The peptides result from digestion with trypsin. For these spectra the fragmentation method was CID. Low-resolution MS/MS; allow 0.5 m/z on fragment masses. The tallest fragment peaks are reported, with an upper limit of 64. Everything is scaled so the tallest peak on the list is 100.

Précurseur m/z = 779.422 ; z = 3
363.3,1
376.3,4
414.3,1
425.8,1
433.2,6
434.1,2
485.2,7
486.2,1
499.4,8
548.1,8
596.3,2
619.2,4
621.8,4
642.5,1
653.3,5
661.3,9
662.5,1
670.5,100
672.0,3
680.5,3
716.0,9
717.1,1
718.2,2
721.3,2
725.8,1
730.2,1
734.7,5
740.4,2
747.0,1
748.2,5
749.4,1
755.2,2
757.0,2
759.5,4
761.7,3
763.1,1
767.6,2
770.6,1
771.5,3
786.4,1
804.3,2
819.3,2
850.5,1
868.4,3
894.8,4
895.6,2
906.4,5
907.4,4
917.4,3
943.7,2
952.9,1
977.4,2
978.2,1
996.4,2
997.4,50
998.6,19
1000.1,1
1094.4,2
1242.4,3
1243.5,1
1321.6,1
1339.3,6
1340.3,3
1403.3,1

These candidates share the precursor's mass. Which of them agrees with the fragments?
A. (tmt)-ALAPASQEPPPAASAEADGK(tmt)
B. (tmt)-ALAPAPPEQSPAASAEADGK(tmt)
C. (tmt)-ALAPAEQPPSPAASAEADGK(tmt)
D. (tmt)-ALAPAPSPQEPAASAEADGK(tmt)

(A)

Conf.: 99%
Ions assigned: y1 = 376.3, y2 = 433.2, y4 = 619.2, y5 = 748.2, y6 = 819.3, y7 = 906.4, y8 = 977.4, y11(2+) = 621.8, y12(2+) = 670.5, y13(2+) = 734.7, b3 = 485.2, b5 = 653.3, b6 = 740.4, b7 = 868.4, b8 = 997.4, b8(2+) = 499.4, b12(2+) = 680.5, b13(2+) = 716.0, b14(2+) = 759.5, b17(2+) = 894.8, y12-H2O(2+) = 661.3, y17-H2O(2+) = 917.4, y2 M+1 = 434.1, b3 M+1 = 486.2, y5 M+1 = 749.4, y8 M+1 = 978.2, b8 M+1 = 998.6